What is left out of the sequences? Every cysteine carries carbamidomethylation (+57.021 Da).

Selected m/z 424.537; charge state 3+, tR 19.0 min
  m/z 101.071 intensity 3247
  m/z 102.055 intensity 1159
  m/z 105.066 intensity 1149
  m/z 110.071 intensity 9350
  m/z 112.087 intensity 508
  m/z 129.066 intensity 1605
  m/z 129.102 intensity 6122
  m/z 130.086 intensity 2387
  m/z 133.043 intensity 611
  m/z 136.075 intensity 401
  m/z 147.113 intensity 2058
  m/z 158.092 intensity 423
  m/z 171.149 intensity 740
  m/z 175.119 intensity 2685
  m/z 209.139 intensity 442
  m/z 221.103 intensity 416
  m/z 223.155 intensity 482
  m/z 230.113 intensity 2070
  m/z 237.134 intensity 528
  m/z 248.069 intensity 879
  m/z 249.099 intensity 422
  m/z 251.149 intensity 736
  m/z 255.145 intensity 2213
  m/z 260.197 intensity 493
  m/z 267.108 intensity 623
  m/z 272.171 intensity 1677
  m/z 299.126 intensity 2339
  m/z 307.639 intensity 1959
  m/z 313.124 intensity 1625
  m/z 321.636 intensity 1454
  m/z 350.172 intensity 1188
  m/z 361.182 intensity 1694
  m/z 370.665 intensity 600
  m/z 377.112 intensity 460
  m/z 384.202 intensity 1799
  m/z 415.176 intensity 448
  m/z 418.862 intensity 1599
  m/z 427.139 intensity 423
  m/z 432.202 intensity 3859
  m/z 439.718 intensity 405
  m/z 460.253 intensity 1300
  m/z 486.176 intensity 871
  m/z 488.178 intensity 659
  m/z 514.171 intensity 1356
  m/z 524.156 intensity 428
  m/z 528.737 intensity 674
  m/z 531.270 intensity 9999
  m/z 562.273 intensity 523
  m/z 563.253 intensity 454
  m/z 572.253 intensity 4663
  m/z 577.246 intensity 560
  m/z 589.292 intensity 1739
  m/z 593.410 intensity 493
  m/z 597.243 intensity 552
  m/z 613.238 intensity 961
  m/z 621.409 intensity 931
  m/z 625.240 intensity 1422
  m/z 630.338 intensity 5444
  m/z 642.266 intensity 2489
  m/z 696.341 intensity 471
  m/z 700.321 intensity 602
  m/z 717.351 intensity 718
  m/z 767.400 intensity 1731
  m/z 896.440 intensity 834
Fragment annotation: 102.055 = imm. E, 110.071 = imm. H, 112.087 = imm. R-NH3, 133.043 = imm. C(cam), 158.092 = y1-NH3, 175.119 = y1, 209.139 = int HV-CO, 237.134 = int HV, 248.069 = int SC, 249.099 = int EH-H2O, 255.145 = y2-NH3, 267.108 = int EH, 272.171 = y2, 313.124 = b5-NH3++, 321.636 = b5++, 377.112 = int SCE, 384.202 = y6++, 415.176 = y3-NH3, 418.862 = parent-NH3+++, 427.139 = int CEH, 432.202 = y3, 439.718 = y7-H2O++, 488.178 = b4-NH3, 514.171 = int SCEH, 528.737 = y8++, 531.270 = y4, 563.253 = y9-H2O++, 572.253 = y9++, 625.240 = b5-NH3, 630.338 = y5, 642.266 = b5, 767.400 = y6, 896.440 = y7
Likeliest peptide: KSCEHVVCPR (confidence 0.99)
Mods: only the fixed ones
Calculated mass: 1270.5911 Da
Matched intensity: 61%
Cleavages seen: 9 of 9
Species: Homo sapiens

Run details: Source organism: Homo sapiens. The proteins underwent trypsin digestion. Fragmentation was carried out by HCD.